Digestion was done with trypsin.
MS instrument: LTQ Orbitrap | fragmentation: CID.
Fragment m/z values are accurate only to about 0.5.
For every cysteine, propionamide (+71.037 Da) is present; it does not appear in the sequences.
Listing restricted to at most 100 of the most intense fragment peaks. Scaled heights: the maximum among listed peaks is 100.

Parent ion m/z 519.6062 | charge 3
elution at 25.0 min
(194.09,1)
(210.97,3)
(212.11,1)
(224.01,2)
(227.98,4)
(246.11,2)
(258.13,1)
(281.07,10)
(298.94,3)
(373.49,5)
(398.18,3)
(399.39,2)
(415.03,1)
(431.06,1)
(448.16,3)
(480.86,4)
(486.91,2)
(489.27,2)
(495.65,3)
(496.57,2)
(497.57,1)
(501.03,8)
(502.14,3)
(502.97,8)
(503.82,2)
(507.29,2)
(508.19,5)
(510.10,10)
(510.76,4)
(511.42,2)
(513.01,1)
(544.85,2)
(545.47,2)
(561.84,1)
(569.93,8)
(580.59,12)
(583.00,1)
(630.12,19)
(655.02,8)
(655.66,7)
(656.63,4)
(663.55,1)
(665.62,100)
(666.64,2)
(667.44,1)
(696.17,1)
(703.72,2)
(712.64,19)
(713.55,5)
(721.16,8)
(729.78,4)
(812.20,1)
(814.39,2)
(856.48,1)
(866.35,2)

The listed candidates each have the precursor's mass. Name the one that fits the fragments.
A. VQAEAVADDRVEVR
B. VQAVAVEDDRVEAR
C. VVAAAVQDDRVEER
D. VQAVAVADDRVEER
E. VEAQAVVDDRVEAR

VQAVAVEDDRVEAR, candidate B.

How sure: very high
Identified fragments:
b2-NH3	210.97
y2	246.11
b3-H2O	281.07
b3	298.94
b4	398.18
y9^2	544.85
y10^2	580.59
y5	630.12
y12^2	665.62